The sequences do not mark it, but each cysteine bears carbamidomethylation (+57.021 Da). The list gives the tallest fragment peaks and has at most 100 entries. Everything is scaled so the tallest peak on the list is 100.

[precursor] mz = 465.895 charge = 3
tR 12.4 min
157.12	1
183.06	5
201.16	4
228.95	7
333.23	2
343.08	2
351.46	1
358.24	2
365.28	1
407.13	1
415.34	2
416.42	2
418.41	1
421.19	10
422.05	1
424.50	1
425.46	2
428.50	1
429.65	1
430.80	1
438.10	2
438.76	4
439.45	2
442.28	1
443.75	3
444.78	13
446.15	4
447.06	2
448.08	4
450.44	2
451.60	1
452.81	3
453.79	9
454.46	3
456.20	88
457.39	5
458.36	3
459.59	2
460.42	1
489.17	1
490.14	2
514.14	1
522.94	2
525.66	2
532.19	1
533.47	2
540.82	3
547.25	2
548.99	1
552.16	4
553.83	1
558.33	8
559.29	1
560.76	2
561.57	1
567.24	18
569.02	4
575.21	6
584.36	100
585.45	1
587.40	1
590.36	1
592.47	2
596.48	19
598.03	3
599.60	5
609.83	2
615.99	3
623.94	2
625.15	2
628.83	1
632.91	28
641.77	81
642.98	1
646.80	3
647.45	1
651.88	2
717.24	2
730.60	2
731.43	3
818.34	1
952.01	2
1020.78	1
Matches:
1. LDSKEM(+15.99)ETLADK (near certain, 99%)
Formula: C57H98N14O24S | Monoisotopic mass: 1394.6599 Da | Share of listed intensity explained: 43% | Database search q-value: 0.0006 | Protein: Phosphoenolpyruvate-protein phosphotransferase (C8U37_10192, A0A2T5IR09) | Location: 542-553 | Stretches of unproven order: K4-T8, A10-K12
Marked peaks: a2 201.16 | b2 228.95 | y3 333.23 | y4 446.15 | y4 isotope 447.06 | y9^2+ 540.82 | y10^2+ 584.36 | y11-18^2+ 632.91 | y11^2+ 641.77

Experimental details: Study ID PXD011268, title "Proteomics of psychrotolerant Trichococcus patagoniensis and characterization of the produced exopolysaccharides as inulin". Sample: Trichococcus patagoniensis. Recorded for this sample: strain: DSM 18806T; material: cells; treatment: growth at 0 °C; extract: French press lysate, in-gel tryptic digest; fraction: gel slice b. The digest was prepared with trypsin. Spectra were recorded on LTQ Orbitrap using CID fragmentation. The fragment scans are low resolution (about ±0.5 m/z).